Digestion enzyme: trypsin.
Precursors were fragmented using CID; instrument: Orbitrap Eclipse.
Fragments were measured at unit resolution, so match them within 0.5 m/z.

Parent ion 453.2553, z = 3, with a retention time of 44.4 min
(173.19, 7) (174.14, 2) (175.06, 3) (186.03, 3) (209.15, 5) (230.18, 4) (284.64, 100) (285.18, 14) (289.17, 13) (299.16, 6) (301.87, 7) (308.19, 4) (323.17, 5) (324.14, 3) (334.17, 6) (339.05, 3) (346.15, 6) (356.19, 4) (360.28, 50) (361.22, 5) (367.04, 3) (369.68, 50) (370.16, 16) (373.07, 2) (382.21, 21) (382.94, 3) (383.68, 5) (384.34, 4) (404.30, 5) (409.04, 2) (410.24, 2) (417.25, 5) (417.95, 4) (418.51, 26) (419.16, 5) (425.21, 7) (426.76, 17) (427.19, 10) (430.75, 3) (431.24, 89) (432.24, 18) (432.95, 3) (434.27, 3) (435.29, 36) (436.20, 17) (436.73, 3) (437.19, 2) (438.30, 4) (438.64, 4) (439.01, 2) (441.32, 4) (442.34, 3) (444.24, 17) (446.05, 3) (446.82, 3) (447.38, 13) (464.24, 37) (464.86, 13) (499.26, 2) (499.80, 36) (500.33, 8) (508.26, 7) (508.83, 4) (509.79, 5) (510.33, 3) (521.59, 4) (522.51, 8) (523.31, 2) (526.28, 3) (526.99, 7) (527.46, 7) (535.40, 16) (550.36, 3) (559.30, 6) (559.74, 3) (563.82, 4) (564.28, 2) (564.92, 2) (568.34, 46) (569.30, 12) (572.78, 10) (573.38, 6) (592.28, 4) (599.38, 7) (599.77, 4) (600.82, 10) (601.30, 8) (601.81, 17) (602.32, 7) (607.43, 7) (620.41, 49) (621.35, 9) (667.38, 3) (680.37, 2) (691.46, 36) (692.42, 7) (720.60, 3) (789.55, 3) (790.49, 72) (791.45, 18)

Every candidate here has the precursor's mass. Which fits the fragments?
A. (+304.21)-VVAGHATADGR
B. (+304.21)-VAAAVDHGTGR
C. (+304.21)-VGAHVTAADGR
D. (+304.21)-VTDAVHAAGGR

Select D ((+304.21)-VTDAVHAAGGR). Tally of matched b and y ions: 8 for A, 6 for B, 9 for C and 19 for D.

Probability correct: 99%
Labelled peaks: y(1) at 175.06 | y(3) at 289.17 | y(4) at 360.28 | y(5) at 431.24 | y(6) at 568.34 | y(6)++ at 284.64 | y(7) at 667.38 | y(8)++ at 369.68 | y(9)++ at 427.19 | b(1) at 404.30 | b(3) at 620.41 | b(4) at 691.46 | b(5) at 790.49 | b(6)++ at 464.24 | b(7)++ at 499.80 | b(8)++ at 535.40 | p-H2O+++ at 447.38 | y(4) isotope at 361.22 | y(5) isotope at 432.24 | y(6) isotope at 569.30 | b(3) isotope at 621.35 | b(4) isotope at 692.42 | b(5) isotope at 791.45